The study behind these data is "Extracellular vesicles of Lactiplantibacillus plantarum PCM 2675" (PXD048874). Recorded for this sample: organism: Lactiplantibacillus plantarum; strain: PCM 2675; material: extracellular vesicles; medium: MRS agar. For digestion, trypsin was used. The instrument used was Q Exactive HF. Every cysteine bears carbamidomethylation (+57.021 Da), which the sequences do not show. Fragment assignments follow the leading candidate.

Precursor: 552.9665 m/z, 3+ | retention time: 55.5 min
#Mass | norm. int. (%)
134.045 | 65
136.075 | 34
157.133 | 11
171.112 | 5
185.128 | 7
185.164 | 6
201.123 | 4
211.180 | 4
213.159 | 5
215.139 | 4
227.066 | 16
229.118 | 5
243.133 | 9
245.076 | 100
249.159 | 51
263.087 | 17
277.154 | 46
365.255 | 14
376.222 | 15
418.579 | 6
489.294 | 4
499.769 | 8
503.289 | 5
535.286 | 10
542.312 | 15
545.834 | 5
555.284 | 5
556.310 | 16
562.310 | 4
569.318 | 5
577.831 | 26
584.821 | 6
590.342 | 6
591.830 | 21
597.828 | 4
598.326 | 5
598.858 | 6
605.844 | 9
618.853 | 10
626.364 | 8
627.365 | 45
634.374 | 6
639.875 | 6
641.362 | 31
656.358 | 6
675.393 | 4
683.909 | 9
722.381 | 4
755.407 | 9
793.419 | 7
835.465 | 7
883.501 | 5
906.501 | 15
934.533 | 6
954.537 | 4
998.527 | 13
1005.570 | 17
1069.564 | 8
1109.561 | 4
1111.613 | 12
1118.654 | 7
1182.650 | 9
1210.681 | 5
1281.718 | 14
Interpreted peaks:
y1 134.045
Y immonium 136.075
int(AI-28) 157.133
int(VA) 171.112
int(AI) 185.128
int(LV-28) 185.164
int(DI-28) 201.123
int(LV) 213.159
int(IE-28) 215.139
int(DI) 229.118
int(IE) 243.133
y2-18 245.076
a2 249.159
y2 263.087
b2 277.154
b3 376.222
b8(2+) 499.769
b9(2+) 556.310
b10(2+) 605.844
b5 626.364
b11(2+) 641.362
b6 755.407
b7 883.501
b8 998.527
b9 1111.613
b10 1210.681
b11 1281.718
Plausible peptides:
#1 YLVLHEKDIVAIED 99%
Formula: C76H121N17O24; Monoisotopic mass: 1655.8770 Da; Explained intensity: 60%; Neutral mass: 1655.878 Da; Stretches of unproven order: Y1-L2, L4-H5